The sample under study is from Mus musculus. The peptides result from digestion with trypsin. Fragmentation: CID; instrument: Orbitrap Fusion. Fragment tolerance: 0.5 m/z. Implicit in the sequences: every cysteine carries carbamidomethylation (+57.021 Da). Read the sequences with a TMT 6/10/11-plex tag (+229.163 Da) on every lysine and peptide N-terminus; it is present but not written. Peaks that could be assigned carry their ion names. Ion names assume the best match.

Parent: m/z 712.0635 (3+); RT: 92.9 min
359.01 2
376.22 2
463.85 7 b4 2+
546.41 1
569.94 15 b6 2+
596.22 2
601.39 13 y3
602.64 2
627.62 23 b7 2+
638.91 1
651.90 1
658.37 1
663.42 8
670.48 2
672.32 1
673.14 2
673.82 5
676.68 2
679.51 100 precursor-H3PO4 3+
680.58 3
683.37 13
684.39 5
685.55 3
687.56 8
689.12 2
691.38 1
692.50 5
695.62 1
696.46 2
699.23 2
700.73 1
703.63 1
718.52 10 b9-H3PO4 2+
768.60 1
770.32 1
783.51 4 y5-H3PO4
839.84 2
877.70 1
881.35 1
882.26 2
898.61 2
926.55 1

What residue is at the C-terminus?
It is lysine (K).

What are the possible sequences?
EKPLPDDIS[Phospho]PQK
Match probability: 0.99

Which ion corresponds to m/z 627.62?
The peak at m/z 627.62 is the ion b7 2+, which here means the first 7 residues (EKPLPDD), charge 2+.